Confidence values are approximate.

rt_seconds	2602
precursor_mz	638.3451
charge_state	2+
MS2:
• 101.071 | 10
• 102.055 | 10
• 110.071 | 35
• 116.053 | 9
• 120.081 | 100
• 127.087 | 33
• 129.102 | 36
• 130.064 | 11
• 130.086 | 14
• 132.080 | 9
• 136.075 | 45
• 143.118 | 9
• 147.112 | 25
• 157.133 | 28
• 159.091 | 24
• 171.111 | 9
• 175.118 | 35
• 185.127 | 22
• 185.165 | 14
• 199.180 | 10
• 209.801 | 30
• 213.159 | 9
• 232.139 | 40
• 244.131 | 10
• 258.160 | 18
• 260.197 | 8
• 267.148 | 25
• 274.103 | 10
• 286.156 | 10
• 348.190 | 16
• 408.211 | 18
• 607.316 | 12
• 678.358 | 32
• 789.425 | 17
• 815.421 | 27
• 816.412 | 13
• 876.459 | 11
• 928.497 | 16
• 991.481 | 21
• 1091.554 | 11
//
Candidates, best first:
1) AIYLHAFLDGR: near certain, 99%
Bonds covered: 7 of 10
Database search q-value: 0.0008
Precursor neutral mass: 1274.676 Da
Fragment ions: 110.071 [Imm-H] | 120.081 [Imm-F] | 136.075 [Imm-Y] | 157.133 [a(2)] | 175.118 [y(1)] | 185.127 [b(2)] | 232.139 [y(2)] | 348.190 [b(3)] | 408.211 [y(7)^2] | 607.316 [y(5)] | 678.358 [y(6)] | 815.421 [y(7)] | 928.497 [y(8)] | 1091.554 [y(9)]

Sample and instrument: Enzyme: trypsin. Measured on Q Exactive HF-X.